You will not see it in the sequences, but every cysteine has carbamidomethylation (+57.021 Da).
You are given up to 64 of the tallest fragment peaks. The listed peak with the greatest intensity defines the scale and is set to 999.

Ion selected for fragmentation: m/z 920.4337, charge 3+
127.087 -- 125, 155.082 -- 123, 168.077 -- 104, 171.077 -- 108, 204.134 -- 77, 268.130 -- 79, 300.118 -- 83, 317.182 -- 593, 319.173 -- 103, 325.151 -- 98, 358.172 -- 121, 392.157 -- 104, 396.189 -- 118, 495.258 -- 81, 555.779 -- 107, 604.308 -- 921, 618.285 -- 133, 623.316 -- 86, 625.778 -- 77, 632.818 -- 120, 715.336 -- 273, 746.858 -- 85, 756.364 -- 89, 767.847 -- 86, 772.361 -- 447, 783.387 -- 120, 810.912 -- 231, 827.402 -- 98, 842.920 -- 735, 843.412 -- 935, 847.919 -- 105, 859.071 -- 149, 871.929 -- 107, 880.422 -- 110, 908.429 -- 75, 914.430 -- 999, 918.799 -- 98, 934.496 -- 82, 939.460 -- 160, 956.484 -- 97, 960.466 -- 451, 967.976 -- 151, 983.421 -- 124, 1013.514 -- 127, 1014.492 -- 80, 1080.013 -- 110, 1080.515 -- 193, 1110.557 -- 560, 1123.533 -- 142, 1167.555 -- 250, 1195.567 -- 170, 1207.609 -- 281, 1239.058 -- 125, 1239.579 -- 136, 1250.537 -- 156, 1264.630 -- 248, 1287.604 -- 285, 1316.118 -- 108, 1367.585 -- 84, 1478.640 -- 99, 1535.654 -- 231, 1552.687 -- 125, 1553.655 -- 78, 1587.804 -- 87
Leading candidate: QGPSGSSGERGPP(ox)GPMGPPGLAGPP(ox)GESGR
ID confidence: more likely than not, 70%
Precursor neutral mass: 2758.279 Da
Peaks accounted for: 127.087 internal GP-CO, 155.082 internal GP, 168.077 b2-H2O, 171.077 internal P(ox)G, 268.130 internal GPP(ox), 300.118 internal P(ox)GE, 319.173 y3, 325.151 internal GPP(ox)G, 358.172 y7^2, 555.779 y12^2, 604.308 y13^2, 618.285 y6, 625.778 b14-NH3^2, 632.818 y14^2, 715.336 y7, 746.858 y16^2, 767.847 b17-H2O^2, 772.361 y8, 880.422 y19^2, 914.430 precursor-H2O^3, 939.460 y10-NH3, 956.484 y10, 983.421 b11-NH3, 1013.514 y11, 1080.013 y23^2, 1080.515 y23^2 M+1, 1110.557 y12, 1123.533 y24^2, 1195.567 y26^2, 1207.609 y13, 1250.537 b14-NH3, 1264.630 y14, 1287.604 y28^2, 1316.118 y29^2, 1478.640 b16-NH3, 1535.654 b17-NH3, 1552.687 b17

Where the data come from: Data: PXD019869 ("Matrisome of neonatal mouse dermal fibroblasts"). Derived from Mus musculus. Sample conditions: material: extracellular matrix deposited by neonatal dermal fibroblasts; genotype: wild type; extract: decellularized matrix, urea solubilized, deglycosylated, Lys-C/trypsin digest. Proteolytic enzyme: trypsin. These spectra were measured on LTQ Orbitrap Velos.